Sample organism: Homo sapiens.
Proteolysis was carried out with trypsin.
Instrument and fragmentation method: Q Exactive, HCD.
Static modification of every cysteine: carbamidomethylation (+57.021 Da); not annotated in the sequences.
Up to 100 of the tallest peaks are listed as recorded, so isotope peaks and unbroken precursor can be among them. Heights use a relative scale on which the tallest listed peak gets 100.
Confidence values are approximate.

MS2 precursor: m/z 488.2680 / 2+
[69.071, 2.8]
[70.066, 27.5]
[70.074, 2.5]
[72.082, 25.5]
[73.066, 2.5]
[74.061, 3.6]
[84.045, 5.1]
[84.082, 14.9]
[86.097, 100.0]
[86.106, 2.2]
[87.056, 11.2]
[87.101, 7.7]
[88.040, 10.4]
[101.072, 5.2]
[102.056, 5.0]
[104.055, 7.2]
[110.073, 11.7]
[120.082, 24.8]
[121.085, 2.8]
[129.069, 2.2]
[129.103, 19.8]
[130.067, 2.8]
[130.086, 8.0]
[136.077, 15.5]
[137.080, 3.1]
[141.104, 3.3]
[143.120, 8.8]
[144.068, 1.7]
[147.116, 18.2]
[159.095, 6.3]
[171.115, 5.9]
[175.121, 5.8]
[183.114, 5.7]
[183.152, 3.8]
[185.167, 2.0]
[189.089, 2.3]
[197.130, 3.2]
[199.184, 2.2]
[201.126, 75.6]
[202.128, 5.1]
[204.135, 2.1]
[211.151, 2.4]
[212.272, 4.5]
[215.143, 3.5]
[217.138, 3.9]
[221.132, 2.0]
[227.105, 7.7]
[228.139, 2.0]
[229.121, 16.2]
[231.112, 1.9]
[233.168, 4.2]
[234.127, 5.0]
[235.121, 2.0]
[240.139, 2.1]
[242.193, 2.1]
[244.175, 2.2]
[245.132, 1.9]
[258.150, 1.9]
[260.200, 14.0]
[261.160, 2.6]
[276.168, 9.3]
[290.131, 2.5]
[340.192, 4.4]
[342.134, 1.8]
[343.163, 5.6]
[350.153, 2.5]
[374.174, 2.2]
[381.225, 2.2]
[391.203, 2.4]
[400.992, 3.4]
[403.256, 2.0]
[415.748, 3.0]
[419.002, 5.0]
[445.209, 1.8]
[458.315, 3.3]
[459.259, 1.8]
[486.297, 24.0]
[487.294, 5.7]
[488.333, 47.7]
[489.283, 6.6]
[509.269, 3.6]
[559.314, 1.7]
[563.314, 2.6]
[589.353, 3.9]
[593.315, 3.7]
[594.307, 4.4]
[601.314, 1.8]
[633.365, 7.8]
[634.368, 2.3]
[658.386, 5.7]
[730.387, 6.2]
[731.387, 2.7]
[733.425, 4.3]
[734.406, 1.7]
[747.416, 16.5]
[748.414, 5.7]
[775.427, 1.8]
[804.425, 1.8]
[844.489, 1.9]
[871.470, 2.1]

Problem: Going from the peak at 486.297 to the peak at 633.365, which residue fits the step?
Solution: The step is 147.068; phenylalanine (F) has residue mass 147.068 and matches it.

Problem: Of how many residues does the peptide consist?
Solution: Number of residues: 8.

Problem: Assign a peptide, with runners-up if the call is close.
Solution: DLNFPEIK, secure

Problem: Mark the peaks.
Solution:
147.116  y1
260.200  y2
486.297  y4
633.365  y5
747.416  y6
229.121  b2
343.163  b3
129.103  y1-H2O
130.086  y1-NH3
730.387  y6-NH3
88.040  a1
201.126  a2
217.138  internal FP-CO
227.105  internal PE
228.139  internal LN
245.132  internal FP
340.192  internal PEI
374.174  internal FPE
70.066  imm. P
84.045  imm. E-H2O
84.082  imm. K-NH3
86.097  imm. L/I
87.056  imm. N
102.056  imm. E
120.082  imm. F
87.101  imm. L/I iso1
121.085  imm. F iso1
202.128  a2 iso1
634.368  y5 iso1
731.387  y6-NH3 iso1
748.414  y6 iso1

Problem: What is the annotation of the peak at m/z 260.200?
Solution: That's y2 at m/z 260.200, in other words the last 2 residues (IK), charge 1+.

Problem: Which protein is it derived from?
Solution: Nucleolar complex protein 2 homolog (NOC2L, Q9Y3T9), residues 642 to 649.